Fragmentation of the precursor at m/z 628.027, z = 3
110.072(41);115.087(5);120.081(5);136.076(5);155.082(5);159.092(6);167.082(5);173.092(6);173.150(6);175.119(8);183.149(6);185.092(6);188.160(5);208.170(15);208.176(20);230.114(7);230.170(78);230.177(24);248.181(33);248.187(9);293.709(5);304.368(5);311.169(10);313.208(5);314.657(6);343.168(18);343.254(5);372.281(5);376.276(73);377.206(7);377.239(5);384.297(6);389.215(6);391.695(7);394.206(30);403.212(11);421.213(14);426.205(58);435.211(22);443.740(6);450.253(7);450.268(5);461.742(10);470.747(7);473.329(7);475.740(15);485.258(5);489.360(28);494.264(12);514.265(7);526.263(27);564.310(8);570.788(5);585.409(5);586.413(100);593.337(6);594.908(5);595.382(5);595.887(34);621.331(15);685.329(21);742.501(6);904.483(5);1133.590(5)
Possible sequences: {"[+229.1629]-M[+15.9949]HGGGPSVTAGVPLK[+229.1629]": "very high"}
Modified residues: a TMT 6/10/11-plex tag on the N-terminus, oxidation on M1 and a TMT 6/10/11-plex tag on K15; Formula: C77[13C]8H142N20[15N]2O23S; Theoretical neutral mass: 1881.0548 Da; Share of listed intensity explained: 62%; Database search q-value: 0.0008; Species: Homo sapiens; Measured neutral mass: 1881.059 Da
Peak assignments: 110.072 = Imm-H, 155.082 = GP internal, 167.082 = PS-H2O internal, 173.092 = TA internal, 185.092 = PS internal, 230.114 = TAG internal, 230.170 = intact tag, 293.709 = y3++, 314.657 = b4++, 343.168 = b5++, 376.276 = y1, 377.206 = b1, 391.695 = b6++, 426.205 = b7-H2O++, 435.211 = b7++, 450.268 = b2-CH4SO, 475.740 = b8-H2O++, 489.360 = y2, 514.265 = b2, 526.263 = b9-H2O++, 564.310 = b4-CH4SO, 570.788 = b10++, 586.413 = y3, 621.331 = b5-CH4SO, 685.329 = b5, 742.501 = y5, 904.483 = b8-CH4SO, 1133.590 = b11-CH4SO

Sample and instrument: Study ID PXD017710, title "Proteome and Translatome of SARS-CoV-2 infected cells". organism=Homo sapiens. Conditions of this sample: run type: fraction series; material: cells; fraction: 8. Enzyme used for proteolysis: trypsin. Fragmentation by HCD; spectra measured on Q Exactive HF.